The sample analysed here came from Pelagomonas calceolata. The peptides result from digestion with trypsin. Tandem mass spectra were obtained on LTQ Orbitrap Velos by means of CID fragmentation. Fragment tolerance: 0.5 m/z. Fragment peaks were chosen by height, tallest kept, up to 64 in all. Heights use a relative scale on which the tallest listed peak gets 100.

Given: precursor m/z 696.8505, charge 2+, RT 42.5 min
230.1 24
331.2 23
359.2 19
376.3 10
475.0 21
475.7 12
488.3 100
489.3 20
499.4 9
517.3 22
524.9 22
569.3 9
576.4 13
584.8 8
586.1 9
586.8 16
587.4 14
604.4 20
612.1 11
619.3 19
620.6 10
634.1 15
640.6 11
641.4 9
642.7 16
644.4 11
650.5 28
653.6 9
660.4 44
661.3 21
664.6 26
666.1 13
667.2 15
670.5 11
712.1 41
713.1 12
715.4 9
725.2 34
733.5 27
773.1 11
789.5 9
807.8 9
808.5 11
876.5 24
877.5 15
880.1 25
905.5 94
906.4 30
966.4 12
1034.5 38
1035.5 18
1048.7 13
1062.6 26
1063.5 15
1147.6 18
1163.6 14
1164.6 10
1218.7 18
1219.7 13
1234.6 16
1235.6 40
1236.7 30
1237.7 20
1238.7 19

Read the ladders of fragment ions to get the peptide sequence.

Precursor: m/z 696.8505; charge: 2+; neutral mass: 1391.686 Da.

y ladder, starting at 19.018 for water plus a proton, read from the C-terminus:
y(n) 359.2: +340.2 = a gap, not read here
y(n) 488.3: +129.1 = E
y(n) 660.4: +172.1 = a gap that could be A + T, or D + G
y(n) 789.5: +129.1 = E
y(n) 876.5: +87.0 = S
y(n) 1062.6: +186.1 = W
End of the y ladder to MH+: 330.1 = T with the terminal +229.16

Series: b; read from: N-terminus; start: a proton (1.007):
b1 331.2: +330.2 = T with the terminal +229.16
b2 517.3: +186.1 = W
b3 604.4: +87.1 = S
b4 733.5: +129.1 = E
b6 905.5: +172.0 = a gap that could be A + T, or D + G
b7 1034.5: +129.0 = E
b8 1147.6: +113.1 = L/I
b9 1218.7: +71.1 = A
The last b ion falls 156.0 short of MH+ minus water, which corresponds to R

Together the steps give [TMT6plex]-TWSE<172.0>ELAR, with each open stretch written as its mass. Read L as L or I.

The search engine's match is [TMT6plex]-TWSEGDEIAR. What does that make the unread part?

The gap of 172.0 is GD, calculated 172.048.
Its calculated mass is 1391.688 Da, and the precursor gives 1391.686.

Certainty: almost certain, 99%
Ions assigned: [(331.2, "b1"), (359.2, "y3"), (488.3, "y4"), (499.4, "b2-H2O"), (517.3, "b2"), (576.4, "a3"), (604.4, "b3"), (660.4, "y6"), (661.3, "y6 isotope"), (715.4, "b4-H2O"), (733.5, "b4"), (789.5, "y7"), (876.5, "y8"), (877.5, "y8 isotope"), (905.5, "b6"), (906.4, "b6 isotope"), (1034.5, "b7"), (1035.5, "b7 isotope"), (1062.6, "y9"), (1063.5, "y9 isotope"), (1147.6, "b8"), (1218.7, "b9"), (1219.7, "b9 isotope")]